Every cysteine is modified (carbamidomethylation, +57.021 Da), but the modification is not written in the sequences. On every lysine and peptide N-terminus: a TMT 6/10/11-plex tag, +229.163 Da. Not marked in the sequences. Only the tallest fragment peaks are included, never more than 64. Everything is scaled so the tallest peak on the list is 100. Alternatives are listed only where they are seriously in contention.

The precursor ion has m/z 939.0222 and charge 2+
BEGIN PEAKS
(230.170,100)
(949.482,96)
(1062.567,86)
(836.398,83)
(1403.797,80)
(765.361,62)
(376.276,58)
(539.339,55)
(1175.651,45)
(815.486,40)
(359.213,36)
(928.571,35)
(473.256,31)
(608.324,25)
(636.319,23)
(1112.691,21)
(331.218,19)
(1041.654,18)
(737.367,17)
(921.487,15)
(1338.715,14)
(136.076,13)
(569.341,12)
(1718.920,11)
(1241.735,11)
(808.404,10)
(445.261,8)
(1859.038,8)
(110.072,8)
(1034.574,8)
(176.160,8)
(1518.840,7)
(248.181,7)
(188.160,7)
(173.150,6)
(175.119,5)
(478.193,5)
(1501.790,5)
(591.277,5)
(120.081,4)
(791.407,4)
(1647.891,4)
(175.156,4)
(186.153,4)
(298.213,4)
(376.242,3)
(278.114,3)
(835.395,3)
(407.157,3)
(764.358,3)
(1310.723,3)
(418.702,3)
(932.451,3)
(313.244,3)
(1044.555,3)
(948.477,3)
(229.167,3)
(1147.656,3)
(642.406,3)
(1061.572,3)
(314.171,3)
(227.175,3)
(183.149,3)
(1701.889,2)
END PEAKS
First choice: ENYEALLIYYK
Posterior probability: 0.90
Alternative assignments: none
Modifications: only the fixed ones
Formula: C84[13C]8H139N15[15N]2O24
Precursor error: -4.8 ppm
Bonds covered: 10 of 10
Species: Staphylococcus aureus
Identified fragments:
y1 +K	376.276
y2 +Y	539.339
y4 +IY	815.486
y5 +L	928.571
y6 +L	1041.654
y7 +A	1112.691
y8 +E	1241.735
y10 +NY	1518.840
b1 +E	359.213
b2 +N	473.256
b3 +Y	636.319
b4 +E	765.361
b5 +A	836.398
b6 +L	949.482
b7 +L	1062.567
b8 +I	1175.651
b9 +Y	1338.715
b10 +Y	1501.790
b6-17	932.451
b7-18	1044.555
a1	331.218
a2	445.261
a3	608.324
a4	737.367
a5	808.404
a6	921.487
a7	1034.574
a8	1147.656
a9	1310.723
int. LL	227.175
int. NY	278.114
int. ALL	298.213
int. EAL	314.171
int. NYE	407.157
int. NYEA	478.193
Y immonium	136.076
cleaved tag	230.170

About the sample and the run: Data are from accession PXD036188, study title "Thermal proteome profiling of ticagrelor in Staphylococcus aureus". The sample analysed here came from Staphylococcus aureus. Conditions of this sample: tmt mix: ticagrelor doses and temperatures (2D thermal proteome profiling). For digestion, trypsin was used. Analysis was carried out on Q Exactive.